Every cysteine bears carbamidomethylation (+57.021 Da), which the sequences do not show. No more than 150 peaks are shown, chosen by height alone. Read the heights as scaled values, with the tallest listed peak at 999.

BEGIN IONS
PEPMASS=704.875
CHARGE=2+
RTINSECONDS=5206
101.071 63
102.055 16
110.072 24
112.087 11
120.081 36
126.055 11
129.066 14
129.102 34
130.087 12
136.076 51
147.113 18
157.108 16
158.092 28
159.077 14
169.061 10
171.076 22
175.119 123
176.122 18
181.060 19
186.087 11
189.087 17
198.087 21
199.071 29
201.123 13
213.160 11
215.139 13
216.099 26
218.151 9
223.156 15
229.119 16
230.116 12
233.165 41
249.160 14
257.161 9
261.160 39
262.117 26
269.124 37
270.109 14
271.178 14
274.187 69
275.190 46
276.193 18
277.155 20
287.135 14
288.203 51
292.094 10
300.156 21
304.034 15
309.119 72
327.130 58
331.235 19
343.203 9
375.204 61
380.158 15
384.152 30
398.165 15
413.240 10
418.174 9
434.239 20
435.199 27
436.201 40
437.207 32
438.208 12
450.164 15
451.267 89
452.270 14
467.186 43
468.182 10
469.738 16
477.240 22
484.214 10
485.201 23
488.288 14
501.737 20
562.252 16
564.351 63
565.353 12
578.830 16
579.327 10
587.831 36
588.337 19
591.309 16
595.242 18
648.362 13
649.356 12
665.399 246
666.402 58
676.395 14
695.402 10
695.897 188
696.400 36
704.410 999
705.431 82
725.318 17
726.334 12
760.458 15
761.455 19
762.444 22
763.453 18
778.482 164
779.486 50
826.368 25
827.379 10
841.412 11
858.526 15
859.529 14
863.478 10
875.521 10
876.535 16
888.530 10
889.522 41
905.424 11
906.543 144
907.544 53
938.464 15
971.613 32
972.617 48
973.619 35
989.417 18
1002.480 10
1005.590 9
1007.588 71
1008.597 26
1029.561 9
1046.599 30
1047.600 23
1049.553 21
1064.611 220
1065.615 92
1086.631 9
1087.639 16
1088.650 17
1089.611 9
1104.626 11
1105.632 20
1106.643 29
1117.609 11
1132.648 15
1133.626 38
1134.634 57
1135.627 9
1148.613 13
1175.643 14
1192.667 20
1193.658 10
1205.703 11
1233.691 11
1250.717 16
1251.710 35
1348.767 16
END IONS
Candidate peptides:
#1 ESQGTQITLYLR | confident
Modified residues: none
Molecular formula: C61H101N17O21
Backbone bonds with an ion: 10 of 11
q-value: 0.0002
Source protein: Chaperone protein HtpG (htpG, A0AAI8MM16)
Residues: 166-177
Organism: Helicobacter cinaedi
Precursor neutral mass: 1407.735 Da
Order taken from the database: E1-S2
Peak identities:
imm Q 101.071
a1 102.055
imm R-NH3 112.087
imm Y 136.076
y1-H2O 157.108
y1-NH3 158.092
GT internal 159.077
y1 175.119
y1 M+1 176.122
QG internal 186.087
a2 189.087
SQ-H2O internal 198.087
b2-H2O 199.071
IT internal 215.139
SQ internal 216.099
TQ internal 230.116
LY-CO internal 249.160
QGT-H2O internal 269.124
y2-NH3 271.178
LY internal 277.155
QGT internal 287.135
y2 288.203
b3-H2O 327.130
b4-H2O 384.152
y3-NH3 434.239
y3 451.267
y3 M+1 452.270
b5-H2O 485.201
y4 564.351
y4 M+1 565.353
y10-H2O++ 587.831
y10-H2O++ M+1 588.337
y5 665.399
y5 M+1 666.402
y6-NH3 761.455
y6 778.482
y6 M+1 779.486
y7-H2O 888.530
y7-NH3 889.522
y7 906.543
y7 M+1 907.544
y8 1007.588
y8 M+1 1008.597
y9-H2O 1046.599
y9-H2O M+1 1047.600
y9 1064.611
y9 M+1 1065.615
y10-NH3 1175.643
y10 1192.667

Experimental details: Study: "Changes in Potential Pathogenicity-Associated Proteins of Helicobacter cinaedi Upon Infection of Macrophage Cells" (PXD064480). In terms of species, the sample is from Helicobacter cinaedi CCUG 18818 = ATCC BAA-847. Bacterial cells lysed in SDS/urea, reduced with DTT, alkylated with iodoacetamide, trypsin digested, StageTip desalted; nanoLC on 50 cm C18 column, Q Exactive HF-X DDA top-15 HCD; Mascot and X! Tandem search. Sample details: strain: ATCC BAA-847. Digestion of the proteins employed trypsin.